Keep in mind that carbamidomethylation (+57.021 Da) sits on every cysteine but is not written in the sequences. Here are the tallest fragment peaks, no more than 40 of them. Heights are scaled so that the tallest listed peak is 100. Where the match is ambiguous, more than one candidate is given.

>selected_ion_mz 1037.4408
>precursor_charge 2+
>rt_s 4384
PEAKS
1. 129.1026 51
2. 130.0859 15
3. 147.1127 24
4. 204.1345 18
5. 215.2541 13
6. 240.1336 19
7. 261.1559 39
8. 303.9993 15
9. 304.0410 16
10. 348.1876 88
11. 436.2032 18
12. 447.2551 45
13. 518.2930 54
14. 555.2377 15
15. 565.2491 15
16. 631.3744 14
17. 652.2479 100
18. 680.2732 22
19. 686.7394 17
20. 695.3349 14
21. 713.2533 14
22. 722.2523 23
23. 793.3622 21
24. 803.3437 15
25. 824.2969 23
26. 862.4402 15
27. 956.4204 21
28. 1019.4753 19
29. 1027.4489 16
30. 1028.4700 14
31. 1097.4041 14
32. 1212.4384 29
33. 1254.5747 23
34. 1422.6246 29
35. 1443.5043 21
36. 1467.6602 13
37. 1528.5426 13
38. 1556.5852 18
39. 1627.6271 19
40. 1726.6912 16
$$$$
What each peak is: 147.1127 y1; 204.1345 y2; 261.1559 y3; 348.1876 y4; 447.2551 y5; 518.2930 y6; 631.3744 y7; 862.4402 y9; 1422.6246 y14; 652.2479 b5; 824.2969 b7; 1097.4041 b9; 1212.4384 b10; 686.7394 b11^2; 1443.5043 b12; 722.2523 b12^2; 1556.5852 b13; 1627.6271 b14; 1726.6912 b15; 129.1026 y1-H2O; 130.0859 y1-NH3; 713.2533 b12-H2O^2
Match: YRGCN[+0.9840]GDSWDCAIAVSGGK (98%)
Elemental formula: C85H128N26O31S2; Calculated mass: 2072.8680 Da; Precursor mass error: -0.5 ppm; Cleavages seen: 12 of 18; Precursor neutral mass: 2072.867 Da; Order taken from the database: Y1-N5, G6-D7, S8-W9

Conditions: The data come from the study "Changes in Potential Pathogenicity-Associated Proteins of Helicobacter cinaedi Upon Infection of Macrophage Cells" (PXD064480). This sample is of Helicobacter cinaedi CCUG 18818 = ATCC BAA-847 origin. The sample: strain: ATCC BAA-847. For digestion, trypsin was used. Data were collected on Q Exactive HF.